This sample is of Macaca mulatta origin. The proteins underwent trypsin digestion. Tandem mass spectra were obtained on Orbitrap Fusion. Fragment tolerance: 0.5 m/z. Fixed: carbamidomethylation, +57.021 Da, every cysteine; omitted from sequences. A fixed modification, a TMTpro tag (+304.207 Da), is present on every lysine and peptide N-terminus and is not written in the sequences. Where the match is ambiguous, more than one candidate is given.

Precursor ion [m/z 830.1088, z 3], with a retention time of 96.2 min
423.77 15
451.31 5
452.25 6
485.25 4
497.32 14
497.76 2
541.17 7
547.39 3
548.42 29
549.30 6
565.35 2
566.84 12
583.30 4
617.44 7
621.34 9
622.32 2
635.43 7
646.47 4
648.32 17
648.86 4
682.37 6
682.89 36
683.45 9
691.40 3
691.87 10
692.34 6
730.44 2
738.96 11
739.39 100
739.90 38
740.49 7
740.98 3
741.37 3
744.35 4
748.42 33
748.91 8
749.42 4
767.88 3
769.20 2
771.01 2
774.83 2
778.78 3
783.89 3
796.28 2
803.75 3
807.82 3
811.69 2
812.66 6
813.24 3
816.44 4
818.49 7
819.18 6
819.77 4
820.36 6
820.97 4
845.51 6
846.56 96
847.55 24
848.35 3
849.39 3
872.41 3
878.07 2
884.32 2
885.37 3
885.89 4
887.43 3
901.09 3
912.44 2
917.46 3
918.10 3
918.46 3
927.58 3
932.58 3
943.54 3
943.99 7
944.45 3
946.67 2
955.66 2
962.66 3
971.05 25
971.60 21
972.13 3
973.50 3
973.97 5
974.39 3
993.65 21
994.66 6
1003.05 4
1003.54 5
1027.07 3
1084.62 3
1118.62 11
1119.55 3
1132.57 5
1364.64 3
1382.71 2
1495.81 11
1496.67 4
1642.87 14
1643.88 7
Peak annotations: 451.31 y1; 548.42 y2; 635.43 y3; 846.56 y5; 423.77 y5++; 993.65 y6; 497.32 y6++; 621.34 b3; 932.58 b6; 1003.54 b7; 1132.57 b8; 566.84 b8++; 648.32 b9++; 1382.71 b10; 691.87 b10++; 1495.81 b11; 748.42 b11++; 1642.87 b12; 971.05 b15++; 617.44 y3-H2O; 682.89 b10-H2O++; 739.39 b11-H2O++; 549.30 y2 iso1; 622.32 b3 iso1; 847.55 y5 iso1; 994.66 y6 iso1; 1496.67 b11 iso1; 1643.88 b12 iso1
Potential peptides:
  CGVPDVAEYSLFPNSPK [99%]
Chemical formula: C100[13C]14H176N22[15N]4O33S
Backbone bonds with an ion: 11 of 16
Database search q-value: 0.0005
Source protein: Peptidase metallopeptidase domain-containing protein (EGK_05766, A0A8J8XUI8)
Observed mass: 2487.305 Da